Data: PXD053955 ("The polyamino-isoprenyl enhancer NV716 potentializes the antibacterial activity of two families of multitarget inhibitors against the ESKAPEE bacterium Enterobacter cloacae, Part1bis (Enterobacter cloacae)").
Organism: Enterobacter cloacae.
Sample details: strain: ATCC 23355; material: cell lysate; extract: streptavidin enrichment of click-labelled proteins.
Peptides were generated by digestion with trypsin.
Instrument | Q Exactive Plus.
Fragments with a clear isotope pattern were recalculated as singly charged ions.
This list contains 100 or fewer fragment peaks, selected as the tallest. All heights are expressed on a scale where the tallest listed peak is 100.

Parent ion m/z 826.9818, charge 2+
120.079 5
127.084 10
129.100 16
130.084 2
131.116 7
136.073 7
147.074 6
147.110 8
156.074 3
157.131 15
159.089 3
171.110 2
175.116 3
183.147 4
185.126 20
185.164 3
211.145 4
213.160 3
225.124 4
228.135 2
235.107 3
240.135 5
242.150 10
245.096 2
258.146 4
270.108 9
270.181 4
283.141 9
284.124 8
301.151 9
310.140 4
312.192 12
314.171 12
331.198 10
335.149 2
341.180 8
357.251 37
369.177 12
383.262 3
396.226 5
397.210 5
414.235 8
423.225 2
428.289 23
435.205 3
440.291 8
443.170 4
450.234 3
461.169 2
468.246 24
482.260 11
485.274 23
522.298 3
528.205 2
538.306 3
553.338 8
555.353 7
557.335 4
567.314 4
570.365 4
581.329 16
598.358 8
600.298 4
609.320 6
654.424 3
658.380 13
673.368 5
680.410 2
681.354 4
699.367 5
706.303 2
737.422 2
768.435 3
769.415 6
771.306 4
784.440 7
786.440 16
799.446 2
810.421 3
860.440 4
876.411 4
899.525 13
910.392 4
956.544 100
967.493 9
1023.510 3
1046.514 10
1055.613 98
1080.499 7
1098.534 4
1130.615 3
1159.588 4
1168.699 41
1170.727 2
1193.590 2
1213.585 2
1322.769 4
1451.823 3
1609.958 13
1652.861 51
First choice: ALEK[Carbamyl]IVGLQTEAPLK (probable)
Mods: carbamylation on K4 | Formula: C74H129N19O23 | Calculated monoisotopic mass: 1651.9509 Da | Share of listed intensity explained: 54% | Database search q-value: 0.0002 | Neutral mass: 1651.949 Da | Order not fixed by the main ion series: A1-E3, P13-K15
Annotation: y3 +PLK = 357.251; y4 +A = 428.289; y5 +E = 557.335; y6 +T = 658.380; y7 +Q = 786.440; y8 +L = 899.525; y9 +G = 956.544; y10 +V = 1055.613; y11 +I = 1168.699; b3 +ALE = 314.171; b4 +K[Carbamyl] = 485.274; b5 +I = 598.358; y1-NH3 = 130.084; y7-H2O = 768.435; y7-NH3 = 769.415; y12-NH3 = 1322.769; y13-NH3 = 1451.823; b4-NH3 = 468.246; b5-NH3 = 581.329; b7-NH3 = 737.422; a5 = 570.365; internal IV-CO = 185.164; internal PL = 211.145; internal IV = 213.160; internal LQ = 242.150; internal IVG = 270.181; internal EK[Carbamyl]-H2O = 283.141; internal EK[Carbamyl] = 301.151; internal LEK[Carbamyl]-H2O = 396.226; internal LEK[Carbamyl] = 414.235